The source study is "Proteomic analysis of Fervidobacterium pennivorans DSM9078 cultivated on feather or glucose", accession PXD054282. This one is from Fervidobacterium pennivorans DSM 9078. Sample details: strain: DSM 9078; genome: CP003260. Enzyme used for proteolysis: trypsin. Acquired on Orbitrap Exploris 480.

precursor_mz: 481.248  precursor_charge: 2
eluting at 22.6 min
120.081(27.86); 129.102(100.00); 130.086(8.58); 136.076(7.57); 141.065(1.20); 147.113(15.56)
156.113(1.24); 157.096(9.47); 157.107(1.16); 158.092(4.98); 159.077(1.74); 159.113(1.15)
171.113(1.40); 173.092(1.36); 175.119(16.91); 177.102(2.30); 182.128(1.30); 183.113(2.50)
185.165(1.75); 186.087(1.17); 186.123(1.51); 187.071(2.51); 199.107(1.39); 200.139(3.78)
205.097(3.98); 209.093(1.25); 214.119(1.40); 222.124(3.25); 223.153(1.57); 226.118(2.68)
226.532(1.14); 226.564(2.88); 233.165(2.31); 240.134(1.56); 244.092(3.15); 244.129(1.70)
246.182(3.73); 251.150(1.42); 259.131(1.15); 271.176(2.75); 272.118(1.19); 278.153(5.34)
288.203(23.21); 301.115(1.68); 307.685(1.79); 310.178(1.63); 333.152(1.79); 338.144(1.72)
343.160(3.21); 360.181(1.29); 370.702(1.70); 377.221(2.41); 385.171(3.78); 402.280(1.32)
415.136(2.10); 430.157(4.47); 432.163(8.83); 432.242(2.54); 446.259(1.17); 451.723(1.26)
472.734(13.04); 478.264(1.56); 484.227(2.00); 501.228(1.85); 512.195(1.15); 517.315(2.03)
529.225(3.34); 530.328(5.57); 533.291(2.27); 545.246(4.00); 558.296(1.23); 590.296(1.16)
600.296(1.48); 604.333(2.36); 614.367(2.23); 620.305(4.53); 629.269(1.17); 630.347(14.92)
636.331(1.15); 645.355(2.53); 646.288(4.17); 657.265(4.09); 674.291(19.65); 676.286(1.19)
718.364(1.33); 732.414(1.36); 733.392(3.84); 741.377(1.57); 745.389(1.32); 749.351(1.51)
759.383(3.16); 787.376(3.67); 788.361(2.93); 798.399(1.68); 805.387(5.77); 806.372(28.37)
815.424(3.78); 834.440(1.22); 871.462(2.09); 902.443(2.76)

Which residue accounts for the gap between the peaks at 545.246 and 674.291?
gap=129.045; residue=glutamate (E); residue mass=129.043

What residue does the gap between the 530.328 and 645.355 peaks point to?
Gap 115.027: aspartate (D), residue mass 115.027.

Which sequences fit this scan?
1. RC(cam)DIELR	confident, 99%

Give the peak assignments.
157.11 [y1-H2O]; 158.09 [y1-NH3]; 175.12 [y1]; 271.18 [y2-NH3]; 288.20 [y2]; 415.14 [b3-NH3]; 432.16 [b3]; 472.73 [parent-NH3 2+]; 530.33 [y4]; 545.25 [b4]; 645.36 [y5]; 657.27 [b5-NH3]; 674.29 [b5]; 759.38 [a6]; 787.38 [b6]; 788.36 [y6-NH3]; 805.39 [y6]

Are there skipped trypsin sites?
1 missed, following R1.